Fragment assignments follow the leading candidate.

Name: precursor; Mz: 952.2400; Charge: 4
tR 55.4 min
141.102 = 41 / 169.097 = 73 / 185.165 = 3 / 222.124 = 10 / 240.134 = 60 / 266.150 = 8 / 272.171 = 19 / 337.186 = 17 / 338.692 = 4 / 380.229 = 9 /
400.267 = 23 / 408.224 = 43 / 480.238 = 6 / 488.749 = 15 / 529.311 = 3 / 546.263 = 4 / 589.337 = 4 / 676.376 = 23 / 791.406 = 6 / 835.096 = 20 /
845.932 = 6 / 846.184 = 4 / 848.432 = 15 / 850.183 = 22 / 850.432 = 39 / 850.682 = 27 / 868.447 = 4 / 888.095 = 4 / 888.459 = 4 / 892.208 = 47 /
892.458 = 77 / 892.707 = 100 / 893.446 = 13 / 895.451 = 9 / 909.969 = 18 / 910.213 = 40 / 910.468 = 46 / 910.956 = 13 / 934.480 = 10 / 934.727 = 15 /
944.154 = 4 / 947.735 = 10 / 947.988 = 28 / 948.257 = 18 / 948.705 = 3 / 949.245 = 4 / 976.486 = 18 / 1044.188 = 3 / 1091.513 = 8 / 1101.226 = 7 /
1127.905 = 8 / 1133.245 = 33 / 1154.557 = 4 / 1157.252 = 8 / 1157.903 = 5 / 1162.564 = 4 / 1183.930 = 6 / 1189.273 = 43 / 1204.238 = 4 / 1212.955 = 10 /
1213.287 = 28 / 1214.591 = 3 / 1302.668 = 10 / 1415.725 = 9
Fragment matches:
  272.17 y2 +PR
  400.27 y3 +K
  529.31 y4 +E
  676.38 y5 +F
  338.69 y5(2+)
  791.41 y6 +D
  848.43 y7 +G
  976.49 y8 +Q
  488.75 y8(2+)
  1091.51 y9 +D
  546.26 y9(2+)
  1162.56 y10 +A
  835.10 y22(3+)
  1133.25 y31(3+)
  1189.27 y33(3+) +PA
  892.21 y33(4+)
  1212.96 y34(3+) +A
  909.97 y34(4+)
  169.10 b2 +AP
  240.13 b3 +A
  337.19 b4 +P
  408.22 b5 +A
  1302.67 b14
  480.24 y8-NH3(2+)
  222.12 b3-H2O
  141.10 a2
  380.23 a5
  947.74 parent-NH3(4+)
  266.15 int(PAP)
  892.46 y33(4+) isotope
  892.71 y33(4+) 2nd isotope
  910.21 y34(4+) isotope
  910.47 y34(4+) 2nd isotope
  947.99 parent-NH3(4+) isotope
  1213.29 y34(3+) isotope
Top hit: APAPAPPGTVTQVDVRSRVAAWSAWAADQGDFEKPR at M+1
Confidence: high, 90%
Protein: Epidermal growth factor receptor kinase substrate 8 (EPS8, Q12929); Position in protein: 215-250; Precursor neutral mass: 3804.931 Da (M+1 peak)

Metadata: Organism(s): Homo sapiens. Digested with trypsin. Fragment ions were generated by HCD.